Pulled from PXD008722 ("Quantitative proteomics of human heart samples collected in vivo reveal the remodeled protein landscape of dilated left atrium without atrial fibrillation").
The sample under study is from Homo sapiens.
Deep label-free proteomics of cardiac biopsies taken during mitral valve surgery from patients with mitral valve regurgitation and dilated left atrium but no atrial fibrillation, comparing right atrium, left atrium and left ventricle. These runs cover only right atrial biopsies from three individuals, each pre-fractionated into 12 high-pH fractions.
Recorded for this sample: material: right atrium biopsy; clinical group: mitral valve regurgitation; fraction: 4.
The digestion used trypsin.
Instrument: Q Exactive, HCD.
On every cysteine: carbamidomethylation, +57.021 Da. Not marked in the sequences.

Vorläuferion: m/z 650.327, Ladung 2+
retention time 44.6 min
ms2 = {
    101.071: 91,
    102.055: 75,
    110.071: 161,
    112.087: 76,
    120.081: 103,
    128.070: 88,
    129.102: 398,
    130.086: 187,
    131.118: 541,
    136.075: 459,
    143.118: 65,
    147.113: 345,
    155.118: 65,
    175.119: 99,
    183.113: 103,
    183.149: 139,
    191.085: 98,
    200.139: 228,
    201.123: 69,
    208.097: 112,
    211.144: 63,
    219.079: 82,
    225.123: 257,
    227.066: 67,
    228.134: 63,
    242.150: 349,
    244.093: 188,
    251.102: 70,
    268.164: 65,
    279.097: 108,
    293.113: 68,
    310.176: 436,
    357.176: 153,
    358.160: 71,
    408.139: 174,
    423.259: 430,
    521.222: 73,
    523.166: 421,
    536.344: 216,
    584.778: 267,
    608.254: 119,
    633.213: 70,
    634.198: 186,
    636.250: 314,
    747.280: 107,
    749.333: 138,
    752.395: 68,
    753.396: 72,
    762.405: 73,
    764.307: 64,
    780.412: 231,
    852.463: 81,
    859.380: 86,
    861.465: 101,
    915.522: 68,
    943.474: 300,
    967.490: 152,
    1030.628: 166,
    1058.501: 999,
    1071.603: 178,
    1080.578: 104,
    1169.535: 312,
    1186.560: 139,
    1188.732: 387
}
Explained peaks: 147.113 = y1, 310.176 = y2, 423.259 = y3, 536.344 = y4, 780.412 = y6, 943.474 = y7, 1058.501 = y8, 1186.560 = y9, 242.150 = b2, 357.176 = b3, 764.307 = b6, 129.102 = y1-H2O, 130.086 = y1-NH3, 762.405 = y6-H2O, 1169.535 = y9-NH3, 584.778 = y9-H2O 2+, 225.123 = b2-NH3, 747.280 = b6-NH3, 859.380 = b7-H2O, 244.093 = internal-QD, 251.102 = internal-DY-CO, 279.097 = internal-DY, 293.113 = internal-YE, 358.160 = internal-EDI, 408.139 = internal-DYE, 521.222 = internal-YEDI, 523.166 = internal-DYED, 101.071 = imm Q, 102.055 = imm E, 136.075 = imm Y
Best hit: IQDYEDILYK
Match probability: 99%
Intensity explained: 61% | Bonds covered: 8 of 9 | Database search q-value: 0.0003 | Protein: Coiled-coil domain-containing protein 141 (CCDC141, Q6ZP82) | Protein's organism: Homo sapiens | Measured neutral mass: 1298.639 Da | Order taken from the database: E5-D6